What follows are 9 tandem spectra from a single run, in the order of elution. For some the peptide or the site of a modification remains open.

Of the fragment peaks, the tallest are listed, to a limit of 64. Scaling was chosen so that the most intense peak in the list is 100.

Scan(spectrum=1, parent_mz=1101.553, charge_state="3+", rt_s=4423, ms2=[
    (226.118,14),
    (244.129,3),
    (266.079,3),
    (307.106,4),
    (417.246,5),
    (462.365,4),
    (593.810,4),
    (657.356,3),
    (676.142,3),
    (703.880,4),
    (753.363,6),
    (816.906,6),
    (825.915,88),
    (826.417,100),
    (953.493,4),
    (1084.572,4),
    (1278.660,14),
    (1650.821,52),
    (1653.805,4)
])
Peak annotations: no assignments
Ranked matches: none found
Precursor neutral mass: 3301.637 Da

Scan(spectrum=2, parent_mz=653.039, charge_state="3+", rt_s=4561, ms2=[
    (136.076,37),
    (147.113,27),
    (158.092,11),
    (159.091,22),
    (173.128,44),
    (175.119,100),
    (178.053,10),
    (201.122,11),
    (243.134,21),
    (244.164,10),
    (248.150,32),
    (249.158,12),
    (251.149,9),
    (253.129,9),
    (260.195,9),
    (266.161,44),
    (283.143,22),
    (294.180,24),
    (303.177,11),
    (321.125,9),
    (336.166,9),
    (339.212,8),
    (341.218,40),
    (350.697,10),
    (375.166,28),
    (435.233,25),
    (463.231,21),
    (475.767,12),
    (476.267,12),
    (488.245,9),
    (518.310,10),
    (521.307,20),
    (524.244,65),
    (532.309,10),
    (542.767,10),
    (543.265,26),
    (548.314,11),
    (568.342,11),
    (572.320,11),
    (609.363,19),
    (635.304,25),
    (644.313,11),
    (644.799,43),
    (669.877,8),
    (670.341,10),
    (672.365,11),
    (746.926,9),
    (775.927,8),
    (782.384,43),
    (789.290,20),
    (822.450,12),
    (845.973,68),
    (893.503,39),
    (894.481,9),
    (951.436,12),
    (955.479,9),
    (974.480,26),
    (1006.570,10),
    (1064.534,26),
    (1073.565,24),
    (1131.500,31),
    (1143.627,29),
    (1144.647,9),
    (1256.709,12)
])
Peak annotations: 147.113 -> y1; 248.150 -> b2-H2O; 266.161 -> b2; 294.180 -> y2; 336.166 -> int. PTH; 350.697 -> b6 2+; 435.233 -> int. PTHV; 475.767 -> b8 2+; 476.267 -> b8 2+ isotope; 521.307 -> y5; 532.309 -> b9 2+; 548.314 -> int. PTHVI; 572.320 -> y11 2+; 669.877 -> y13-NH3 2+; 822.450 -> y8; 845.973 -> y16 2+; 1006.570 -> y10; 1143.627 -> y11; 1256.709 -> y12
Ranked matches:
* HKPTHVIHLAAMVGGLFK as its M+1 isotope, 0.99
Modifications: none
Calculated monoisotopic mass: 1955.0927 Da
Matched intensity: 29%
Cleavages seen: 9 of 17
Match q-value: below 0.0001
Precursor neutral mass: 1956.095 Da (M+1 peak)

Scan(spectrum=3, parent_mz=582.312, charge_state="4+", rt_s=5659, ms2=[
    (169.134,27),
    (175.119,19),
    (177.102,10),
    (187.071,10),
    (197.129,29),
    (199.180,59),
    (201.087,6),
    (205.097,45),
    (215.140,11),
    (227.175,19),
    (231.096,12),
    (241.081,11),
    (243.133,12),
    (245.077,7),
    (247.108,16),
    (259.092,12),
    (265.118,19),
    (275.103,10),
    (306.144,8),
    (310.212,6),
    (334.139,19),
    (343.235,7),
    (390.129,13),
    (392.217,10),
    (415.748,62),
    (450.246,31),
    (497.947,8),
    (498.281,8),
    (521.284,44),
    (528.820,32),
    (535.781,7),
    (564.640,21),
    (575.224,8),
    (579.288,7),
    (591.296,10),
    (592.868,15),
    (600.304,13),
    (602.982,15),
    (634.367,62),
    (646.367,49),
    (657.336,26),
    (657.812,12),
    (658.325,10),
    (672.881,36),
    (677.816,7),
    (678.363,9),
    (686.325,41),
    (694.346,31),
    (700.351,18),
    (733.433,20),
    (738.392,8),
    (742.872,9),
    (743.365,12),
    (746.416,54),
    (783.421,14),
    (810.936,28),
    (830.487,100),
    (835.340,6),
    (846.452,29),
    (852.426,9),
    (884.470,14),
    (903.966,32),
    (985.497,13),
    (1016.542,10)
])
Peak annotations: 175.119 -> y1; 199.180 -> a2; 227.175 -> b2; 497.947 -> y12 3+; 498.281 -> y12 3+ isotope; 528.820 -> y9 2+; 564.640 -> y14 3+; 592.868 -> y10 2+; 602.982 -> y15 3+; 657.336 -> y16 3+; 672.881 -> y11 2+; 700.351 -> y17 3+; 746.416 -> y12 2+; 810.936 -> y13 2+; 846.452 -> y14 2+; 903.966 -> y15 2+; 985.497 -> y16 2+
Ranked matches:
* LLEYDAEFC(cam)KPLGFRPLTR as its M+1 isotope, 0.90
Modifications: carbamidomethylation on C9
Calculated monoisotopic mass: 2324.1987 Da
Matched intensity: 32%
Cleavages seen: 10 of 18
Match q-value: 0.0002
Precursor neutral mass: 2325.219 Da (M+1 peak)

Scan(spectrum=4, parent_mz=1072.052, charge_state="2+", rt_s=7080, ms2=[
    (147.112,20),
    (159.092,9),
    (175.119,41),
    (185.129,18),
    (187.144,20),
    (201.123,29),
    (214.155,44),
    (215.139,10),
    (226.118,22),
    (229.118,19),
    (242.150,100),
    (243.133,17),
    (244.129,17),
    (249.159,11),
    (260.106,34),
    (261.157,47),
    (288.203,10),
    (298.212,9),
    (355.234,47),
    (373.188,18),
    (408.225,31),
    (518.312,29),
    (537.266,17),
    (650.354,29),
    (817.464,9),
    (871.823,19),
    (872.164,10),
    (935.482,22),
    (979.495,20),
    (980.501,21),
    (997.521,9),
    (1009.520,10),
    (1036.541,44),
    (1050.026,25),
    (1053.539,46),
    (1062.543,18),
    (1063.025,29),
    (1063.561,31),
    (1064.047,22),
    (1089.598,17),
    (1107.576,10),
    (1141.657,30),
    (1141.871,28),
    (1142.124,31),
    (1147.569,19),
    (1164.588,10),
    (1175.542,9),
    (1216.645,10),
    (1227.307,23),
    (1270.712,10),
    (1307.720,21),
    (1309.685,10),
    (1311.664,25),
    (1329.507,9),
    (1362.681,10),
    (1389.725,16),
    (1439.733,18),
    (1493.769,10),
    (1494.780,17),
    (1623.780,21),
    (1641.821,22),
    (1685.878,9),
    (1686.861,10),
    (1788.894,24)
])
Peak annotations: 147.112 -> y1; 185.129 -> int. AI; 201.123 -> int. LD-CO; 214.155 -> a2; 215.139 -> int. LE-CO; 229.118 -> int. LD; 242.150 -> b2; 243.133 -> int. LE; 244.129 -> y2-NH3; 261.157 -> y2; 355.234 -> b3; 408.225 -> y3; 537.266 -> y4; 650.354 -> y5; 935.482 -> y8; 1036.541 -> y9; 1063.561 -> p-NH3 2+; 1107.576 -> b9; 1147.569 -> y10-NH3; 1164.588 -> y10; 1311.664 -> y11; 1439.733 -> y12; 1493.769 -> b13; 1494.780 -> b13 isotope; 1623.780 -> y14-H2O; 1641.821 -> y14; 1788.894 -> y15
Ranked matches:
* (cam)-LAIFSDKFQTGLDLEFNK, 0.75
Precursor neutral mass: 2142.089 Da

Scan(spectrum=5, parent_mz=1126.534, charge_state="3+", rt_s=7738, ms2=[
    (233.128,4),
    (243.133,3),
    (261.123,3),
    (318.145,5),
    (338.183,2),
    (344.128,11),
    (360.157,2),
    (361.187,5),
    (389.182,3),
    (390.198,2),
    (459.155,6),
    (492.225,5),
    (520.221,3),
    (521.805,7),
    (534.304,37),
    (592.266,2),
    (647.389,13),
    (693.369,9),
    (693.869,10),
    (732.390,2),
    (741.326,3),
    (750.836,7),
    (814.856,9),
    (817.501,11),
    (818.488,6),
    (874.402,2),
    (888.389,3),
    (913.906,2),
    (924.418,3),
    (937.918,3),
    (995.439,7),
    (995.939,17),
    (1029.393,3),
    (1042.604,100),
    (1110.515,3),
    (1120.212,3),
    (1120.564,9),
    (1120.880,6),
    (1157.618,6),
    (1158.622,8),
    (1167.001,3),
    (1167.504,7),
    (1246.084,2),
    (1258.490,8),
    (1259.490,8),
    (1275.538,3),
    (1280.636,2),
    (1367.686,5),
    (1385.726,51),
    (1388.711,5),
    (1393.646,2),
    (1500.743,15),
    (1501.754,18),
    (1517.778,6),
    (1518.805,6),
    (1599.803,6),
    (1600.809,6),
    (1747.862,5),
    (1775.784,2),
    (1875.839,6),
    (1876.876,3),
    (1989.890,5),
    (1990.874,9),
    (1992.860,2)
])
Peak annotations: 233.128 -> a2; 243.133 -> int. LE; 261.123 -> b2; 318.145 -> b3; 338.183 -> y2; 344.128 -> int. DPM; 361.187 -> a4; 389.182 -> b4; 459.155 -> int. DPMD; 492.225 -> a5; 520.221 -> b5; 521.805 -> y9 2+; 534.304 -> y4; 647.389 -> y5; 693.369 -> y12 2+; 693.869 -> y12 2+ isotope; 741.326 -> b13-H2O 2+; 814.856 -> b14 2+; 817.501 -> y7; 888.389 -> b15 2+; 937.918 -> b16 2+; 995.439 -> b17 2+; 995.939 -> b17 2+ isotope; 1042.604 -> y9; 1157.618 -> y10; 1158.622 -> y10 isotope; 1167.001 -> b20 2+; 1167.504 -> b20 2+ isotope; 1258.490 -> b11; 1259.490 -> b11 isotope; 1385.726 -> y12; 1500.743 -> y13; 1501.754 -> y13 isotope; 1599.803 -> y14; 1600.809 -> y14 isotope; 1775.784 -> b15; 1989.890 -> b17
Ranked matches:
* YPGAMNC(cam)SFTEKLEFVDPMDPQGIIPVYR as its M+3 isotope, 0.99
Modifications: carbamidomethylation on C7
Calculated monoisotopic mass: 3373.5821 Da
Matched intensity: 79%
Cleavages seen: 15 of 28
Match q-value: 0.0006
Precursor neutral mass: 3376.580 Da (M+3 peak)

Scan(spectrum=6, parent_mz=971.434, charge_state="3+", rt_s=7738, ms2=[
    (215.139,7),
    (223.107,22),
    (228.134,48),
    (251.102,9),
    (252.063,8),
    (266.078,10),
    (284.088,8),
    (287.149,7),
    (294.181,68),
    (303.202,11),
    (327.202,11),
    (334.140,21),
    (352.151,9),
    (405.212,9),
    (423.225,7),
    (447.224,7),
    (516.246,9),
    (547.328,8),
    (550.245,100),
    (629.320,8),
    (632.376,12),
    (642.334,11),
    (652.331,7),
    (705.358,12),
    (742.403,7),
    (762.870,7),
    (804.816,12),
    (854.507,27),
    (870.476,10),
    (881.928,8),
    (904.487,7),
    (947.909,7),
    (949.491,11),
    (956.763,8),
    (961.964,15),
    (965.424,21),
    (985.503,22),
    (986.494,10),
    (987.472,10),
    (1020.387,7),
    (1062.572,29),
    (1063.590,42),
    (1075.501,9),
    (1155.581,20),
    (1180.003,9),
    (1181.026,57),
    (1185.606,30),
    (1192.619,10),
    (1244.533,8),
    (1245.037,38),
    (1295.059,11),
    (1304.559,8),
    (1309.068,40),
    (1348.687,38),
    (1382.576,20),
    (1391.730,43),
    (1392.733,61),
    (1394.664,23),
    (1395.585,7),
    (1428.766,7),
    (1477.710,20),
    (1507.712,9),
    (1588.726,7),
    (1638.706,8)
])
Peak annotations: 287.149 -> b2-NH3; 294.181 -> y2; 405.212 -> y3-H2O; 423.225 -> y3; 550.245 -> b4; 642.334 -> y10 2+; 1180.003 -> b19 2+; 1181.026 -> y19 2+; 1244.533 -> b20 2+; 1245.037 -> b20 2+ isotope; 1295.059 -> y21-H2O 2+; 1309.068 -> b21 2+; 1382.576 -> b22 2+
Ranked matches:
* FRMDPDEEEFSEDSLREFVEEFK as its M+2 isotope, 0.90
Modifications: none
Calculated monoisotopic mass: 2909.2702 Da
Matched intensity: 33%
Cleavages seen: 6 of 22
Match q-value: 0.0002
Precursor neutral mass: 2911.280 Da (M+2 peak)

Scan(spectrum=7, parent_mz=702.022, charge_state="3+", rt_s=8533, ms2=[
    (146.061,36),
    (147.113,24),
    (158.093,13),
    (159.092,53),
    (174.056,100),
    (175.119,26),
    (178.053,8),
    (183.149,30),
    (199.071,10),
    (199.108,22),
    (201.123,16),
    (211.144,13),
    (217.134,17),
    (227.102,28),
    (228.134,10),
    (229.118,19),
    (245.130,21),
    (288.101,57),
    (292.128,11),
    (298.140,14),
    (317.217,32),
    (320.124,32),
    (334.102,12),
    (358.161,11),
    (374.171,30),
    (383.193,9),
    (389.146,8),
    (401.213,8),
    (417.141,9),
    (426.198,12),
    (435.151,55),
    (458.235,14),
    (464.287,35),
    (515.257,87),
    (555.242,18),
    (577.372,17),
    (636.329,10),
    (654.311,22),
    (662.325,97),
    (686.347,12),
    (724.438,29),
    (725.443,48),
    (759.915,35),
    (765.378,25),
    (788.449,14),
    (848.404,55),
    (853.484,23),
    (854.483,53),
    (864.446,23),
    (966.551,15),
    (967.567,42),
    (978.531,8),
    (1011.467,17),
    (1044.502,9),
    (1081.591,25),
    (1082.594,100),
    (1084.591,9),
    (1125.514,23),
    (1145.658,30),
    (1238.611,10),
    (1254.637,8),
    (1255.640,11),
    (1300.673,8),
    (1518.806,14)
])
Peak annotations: 158.093 -> y1-NH3; 159.092 -> imm(W); 175.119 -> y1; 183.149 -> a2; 211.144 -> b2; 298.140 -> int. PEA; 401.213 -> y3; 426.198 -> int. PEAQ; 458.235 -> y4; 515.257 -> y5; 555.242 -> int. PEAQE; 636.329 -> b6; 654.311 -> int. PEAQEV; 662.325 -> y6; 765.378 -> b7; 848.404 -> y7; 864.446 -> b8; 1011.467 -> y8; 1125.514 -> y9; 1254.637 -> b11; 1255.640 -> b11 isotope
Ranked matches:
* PIPEAQEVLNYWFGGPER as its M+2 isotope, 0.99
Modifications: none
Calculated monoisotopic mass: 2101.0269 Da
Matched intensity: 34%
Cleavages seen: 12 of 17
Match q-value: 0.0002
Precursor neutral mass: 2103.044 Da (M+2 peak)

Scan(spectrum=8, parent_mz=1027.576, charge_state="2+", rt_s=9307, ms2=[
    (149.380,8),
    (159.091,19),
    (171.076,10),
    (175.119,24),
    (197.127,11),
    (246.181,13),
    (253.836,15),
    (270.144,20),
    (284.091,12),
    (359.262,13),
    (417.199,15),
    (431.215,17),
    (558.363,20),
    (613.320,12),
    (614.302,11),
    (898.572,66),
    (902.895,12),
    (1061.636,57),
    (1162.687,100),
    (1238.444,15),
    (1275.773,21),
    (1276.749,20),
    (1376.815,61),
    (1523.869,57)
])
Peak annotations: 246.181 -> y2; 270.144 -> b3-H2O; 359.262 -> y3; 417.199 -> b4; 431.215 -> int. STEL; 558.363 -> y5; 898.572 -> y9; 1061.636 -> y10; 1162.687 -> y11; 1275.773 -> y12; 1376.815 -> y13; 1523.869 -> y14
Ranked matches:
* VSTELFTLTYGALVAQLVK as its M+1 isotope, 0.90
Modifications: none
Calculated monoisotopic mass: 2052.1507 Da
Matched intensity: 73%
Cleavages seen: 10 of 18
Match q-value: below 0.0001
Precursor neutral mass: 2053.137 Da (M+1 peak)

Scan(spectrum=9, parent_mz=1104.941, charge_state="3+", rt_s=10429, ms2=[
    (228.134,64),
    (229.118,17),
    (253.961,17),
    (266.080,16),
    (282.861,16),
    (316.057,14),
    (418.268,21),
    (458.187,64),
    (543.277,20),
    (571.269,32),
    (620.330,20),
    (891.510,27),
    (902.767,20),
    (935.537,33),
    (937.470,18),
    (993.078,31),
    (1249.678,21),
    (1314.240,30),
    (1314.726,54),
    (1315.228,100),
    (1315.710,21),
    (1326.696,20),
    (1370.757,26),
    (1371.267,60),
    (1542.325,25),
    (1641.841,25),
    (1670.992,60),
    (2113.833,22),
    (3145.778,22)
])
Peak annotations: 228.134 -> b2; 229.118 -> int. LD; 418.268 -> y4; 458.187 -> b4; 543.277 -> a5; 571.269 -> b5; 891.510 -> y16-NH3 2+; 935.537 -> y17 2+; 1249.678 -> y22 2+; 1314.240 -> y23 2+; 1370.757 -> y24 2+; 1371.267 -> y24 2+ isotope; 1542.325 -> y27 2+; 1670.992 -> y15
Ranked matches:
* NLDDIIEEC(cam)LLLAQPLLAHIHC(cam)LVVTLGK as its M+2 isotope, 0.90
Modifications: carbamidomethylation on C9 and carbamidomethylation on C22
Calculated monoisotopic mass: 3309.7829 Da
Matched intensity: 55%
Cleavages seen: 8 of 28
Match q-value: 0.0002
Precursor neutral mass: 3311.801 Da (M+2 peak)

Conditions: The sample derives from Nematostella vectensis. The protease here was trypsin. Acquisition: HCD on Q Exactive.